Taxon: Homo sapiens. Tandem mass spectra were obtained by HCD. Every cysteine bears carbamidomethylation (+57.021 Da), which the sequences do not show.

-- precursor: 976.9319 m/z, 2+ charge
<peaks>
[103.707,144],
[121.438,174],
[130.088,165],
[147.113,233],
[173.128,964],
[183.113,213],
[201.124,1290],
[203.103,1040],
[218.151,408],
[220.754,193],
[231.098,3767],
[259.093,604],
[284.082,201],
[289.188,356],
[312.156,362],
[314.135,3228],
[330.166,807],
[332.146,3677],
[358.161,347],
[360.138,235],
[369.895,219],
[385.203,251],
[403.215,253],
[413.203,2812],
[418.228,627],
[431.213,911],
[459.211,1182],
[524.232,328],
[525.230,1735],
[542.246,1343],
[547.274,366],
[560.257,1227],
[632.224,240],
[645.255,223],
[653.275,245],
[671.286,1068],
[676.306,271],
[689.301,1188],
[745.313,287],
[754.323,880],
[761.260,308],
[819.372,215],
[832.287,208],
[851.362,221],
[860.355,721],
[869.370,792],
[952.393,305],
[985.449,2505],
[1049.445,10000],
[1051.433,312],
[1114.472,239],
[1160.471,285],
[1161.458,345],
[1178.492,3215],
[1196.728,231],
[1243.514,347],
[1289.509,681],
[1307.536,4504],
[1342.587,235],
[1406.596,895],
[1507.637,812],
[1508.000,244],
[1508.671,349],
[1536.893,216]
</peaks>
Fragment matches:
147.11  y1 +K
218.15  y2 +A
289.19  y3 +A
418.23  y4 +E
676.31  y6 +EE
952.39  y8 +M(+15.99)E
1049.45  y9 +P
525.23  y9²⁺
1178.49  y10 +E
1307.54  y11 +E
1507.64  y13 +TV
754.32  y13²⁺
869.37  y15²⁺ +TE
547.27  b5
1406.60  b12
130.09  y1-NH3
201.12  y2-NH3
985.45  y9-CH4SO
1160.47  y10-H2O
1161.46  y10-NH3
1289.51  y11-H2O
645.26  y11-H2O²⁺
745.31  y13-H2O²⁺
860.36  y15-H2O²⁺
203.10  internal-TE-CO
231.10  internal-TE
259.09  internal-EE
312.16  internal-ETV-H2O
314.14  internal-TET-H2O
330.17  internal-ETV
332.15  internal-TET
358.16  internal-VEE
431.21  internal-TETV
459.21  internal-ETVE
632.22  internal-PM(+15.99)EEE
Rank 1: SKTETVEEPM(+15.99)EEEEAAK (0.99)
Modified residues: oxidation on M10 | Explained intensity: 77% | Bond coverage: 13 of 16 | Taxon: Homo sapiens | Observed mass: 1951.849 Da | Residues the ladder does not order: S1-K2, T3-E4, M10-E11